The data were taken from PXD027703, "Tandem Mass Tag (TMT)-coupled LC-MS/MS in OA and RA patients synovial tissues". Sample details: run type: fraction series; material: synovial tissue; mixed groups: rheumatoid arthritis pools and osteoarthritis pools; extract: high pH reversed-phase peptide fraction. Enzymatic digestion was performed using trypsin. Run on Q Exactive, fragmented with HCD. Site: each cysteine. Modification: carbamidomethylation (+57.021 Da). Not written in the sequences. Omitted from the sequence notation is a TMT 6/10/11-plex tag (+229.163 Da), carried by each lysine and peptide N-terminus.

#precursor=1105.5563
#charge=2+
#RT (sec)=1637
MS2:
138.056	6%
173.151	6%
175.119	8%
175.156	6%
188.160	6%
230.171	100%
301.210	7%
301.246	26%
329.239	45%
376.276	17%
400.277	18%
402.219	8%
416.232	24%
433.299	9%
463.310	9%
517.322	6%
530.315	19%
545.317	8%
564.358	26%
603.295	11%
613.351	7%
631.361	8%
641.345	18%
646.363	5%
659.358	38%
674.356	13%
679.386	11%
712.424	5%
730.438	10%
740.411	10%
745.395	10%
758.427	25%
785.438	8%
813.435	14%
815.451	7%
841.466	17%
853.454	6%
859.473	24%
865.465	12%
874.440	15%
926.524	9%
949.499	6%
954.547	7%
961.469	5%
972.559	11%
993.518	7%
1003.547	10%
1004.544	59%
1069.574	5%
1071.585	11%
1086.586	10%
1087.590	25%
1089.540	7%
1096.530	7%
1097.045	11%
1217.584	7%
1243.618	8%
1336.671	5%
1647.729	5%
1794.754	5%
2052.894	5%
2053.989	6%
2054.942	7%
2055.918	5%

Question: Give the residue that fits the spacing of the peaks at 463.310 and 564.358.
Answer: The separation is 101.048, consistent with threonine (T) at residue mass 101.048.

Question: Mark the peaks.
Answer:
376.28 y1 +K
463.31 y2 +S
564.36 y3 +T
679.39 y4 +D
865.47 y5 +W
993.52 y6 +Q
1336.67 y9 +SQQ
329.24 b1 +V
545.32 b3 +SE
674.36 b4 +E
745.40 b5 +A
874.44 b6 +E
961.47 b7 +S
1089.54 b8 +Q
1217.58 b9 +Q
301.25 a1
517.32 a3
646.36 a4
1097.05 precursor-NH3^2
230.17 whole tag

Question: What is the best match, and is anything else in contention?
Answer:
* VSEEAESQQQWDTSK: 99%